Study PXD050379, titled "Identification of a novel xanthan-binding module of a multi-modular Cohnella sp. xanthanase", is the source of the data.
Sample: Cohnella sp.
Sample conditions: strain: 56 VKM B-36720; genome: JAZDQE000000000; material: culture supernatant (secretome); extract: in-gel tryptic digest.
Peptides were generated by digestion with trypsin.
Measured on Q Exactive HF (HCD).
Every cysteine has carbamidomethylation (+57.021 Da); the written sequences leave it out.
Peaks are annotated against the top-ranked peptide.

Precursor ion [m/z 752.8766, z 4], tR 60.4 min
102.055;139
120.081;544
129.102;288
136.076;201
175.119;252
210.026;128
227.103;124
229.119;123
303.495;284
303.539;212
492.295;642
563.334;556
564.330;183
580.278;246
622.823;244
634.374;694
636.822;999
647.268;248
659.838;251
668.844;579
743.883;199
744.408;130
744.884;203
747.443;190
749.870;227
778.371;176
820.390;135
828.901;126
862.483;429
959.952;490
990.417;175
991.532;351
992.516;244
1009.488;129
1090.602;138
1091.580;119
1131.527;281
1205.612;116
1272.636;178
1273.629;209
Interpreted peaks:
y1	175.119
y4	492.295
y5	563.334
y6	634.374
y7	747.443
y8	862.483
y9	991.532
y10	1090.602
y11	1205.612
y15(2+)	820.390
b11(2+)	580.278
b12	1272.636
b12(2+)	636.822
b14(2+)	749.870
b15(2+)	778.371
b16(2+)	828.901
b18(2+)	959.952
b19(2+)	1009.488
b21(2+)	1131.527
internal-PE	227.103
internal-VE	229.119
internal-PEGTFD	647.268
immonium E	102.055
immonium F	120.081
b12 iso1	1273.629
Proposed peptides: {"KFADRPDASGNIPEGTFDVEDLAAGFIR": 0.99}
Mods: none
Precursor error: +3.2 ppm
Intensity explained: 69%
Residues the ladder does not order: K1-N11, G25-I27